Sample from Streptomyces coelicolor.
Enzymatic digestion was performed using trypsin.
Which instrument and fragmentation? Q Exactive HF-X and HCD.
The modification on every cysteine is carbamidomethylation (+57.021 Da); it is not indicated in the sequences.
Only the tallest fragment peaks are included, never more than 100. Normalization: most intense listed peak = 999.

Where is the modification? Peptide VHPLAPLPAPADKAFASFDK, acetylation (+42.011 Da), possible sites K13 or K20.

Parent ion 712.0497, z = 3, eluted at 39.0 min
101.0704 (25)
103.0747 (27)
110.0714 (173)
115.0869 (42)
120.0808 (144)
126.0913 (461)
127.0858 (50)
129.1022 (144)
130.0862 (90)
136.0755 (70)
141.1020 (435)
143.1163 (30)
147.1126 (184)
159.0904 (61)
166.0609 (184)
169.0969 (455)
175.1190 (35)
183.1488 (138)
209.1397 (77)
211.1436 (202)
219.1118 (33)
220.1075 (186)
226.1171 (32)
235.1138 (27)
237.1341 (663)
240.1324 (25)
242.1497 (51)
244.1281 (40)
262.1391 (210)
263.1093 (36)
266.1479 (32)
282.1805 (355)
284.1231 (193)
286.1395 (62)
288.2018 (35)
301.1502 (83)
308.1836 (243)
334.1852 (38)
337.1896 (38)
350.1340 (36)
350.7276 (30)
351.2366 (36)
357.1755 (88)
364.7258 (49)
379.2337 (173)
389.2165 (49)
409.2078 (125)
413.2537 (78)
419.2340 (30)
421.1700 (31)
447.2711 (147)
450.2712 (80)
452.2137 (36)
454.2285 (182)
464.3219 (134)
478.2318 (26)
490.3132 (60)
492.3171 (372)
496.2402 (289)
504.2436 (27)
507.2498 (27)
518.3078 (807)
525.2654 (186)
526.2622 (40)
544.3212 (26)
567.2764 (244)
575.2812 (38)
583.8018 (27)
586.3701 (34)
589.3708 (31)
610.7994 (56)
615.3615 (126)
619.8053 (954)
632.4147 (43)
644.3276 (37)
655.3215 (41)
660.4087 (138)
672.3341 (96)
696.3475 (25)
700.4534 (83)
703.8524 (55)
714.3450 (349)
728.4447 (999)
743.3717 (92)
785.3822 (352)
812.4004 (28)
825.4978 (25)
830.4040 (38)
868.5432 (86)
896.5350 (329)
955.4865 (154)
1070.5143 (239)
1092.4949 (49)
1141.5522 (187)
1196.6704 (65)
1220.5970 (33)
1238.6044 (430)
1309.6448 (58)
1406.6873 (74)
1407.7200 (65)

The signal assigned to y4 at 496.2402, y6 at 714.3450 and y7 at 785.3822 is compatible with K13 and not with K20. The peptide is VHPLAPLPAPADK(ac)AFASFDK, with the modification on K13.

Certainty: very strong, 99%
Assigned peaks: 110.0714: imm. H, 120.0808: imm. F, 126.0913: imm. K(ac)-17, 129.1022: y1-18, 130.0862: y1-17, 141.1020: internal AP-28, 143.1163: imm. K(ac), 147.1126: y1, 169.0969: internal AP, 183.1488: internal PL-28, 209.1397: a2, 211.1436: internal PL, 219.1118: internal AF, 237.1341: b2, 240.1324: internal APA, 242.1497: internal K(ac)A, 244.1281: y2-18, 262.1391: y2, 266.1479: internal PAP, 282.1805: internal PLA, 284.1231: internal PAD, 286.1395: internal DK(ac), 308.1836: b6^2+, 334.1852: b3, 337.1896: internal PAPA, 350.1340: internal SFD, 357.1755: internal ADK(ac), 364.7258: b7^2+, 379.2337: internal PLAP, 389.2165: internal K(ac)AF, 409.2078: y3, 413.2537: b8^2+, 421.1700: internal ASFD, 447.2711: b4, 452.2137: internal PAPAD, 454.2285: internal PADK(ac), 478.2318: y4-18, 490.3132: a5, 492.3171: internal PLAPL, 496.2402: y4, 504.2436: internal DK(ac)AF, 518.3078: b5, 525.2654: internal PADK(ac)A, 567.2764: y5, 589.3708: internal PLAPLP, 610.7994: y11-18^2+, 615.3615: b6, 619.8053: y11^2+, 655.3215: y12^2+, 672.3341: internal PADK(ac)AF, 700.4534: a7, 703.8524: y13^2+, 714.3450: y6, 728.4447: b7, 785.3822: y7, 825.4978: b8, 868.5432: a9, 896.5350: b9, 955.4865: y8, 1070.5143: y9, 1141.5522: y10, 1220.5970: y11-18, 1238.6044: y11, 1309.6448: y12, 1406.6873: y13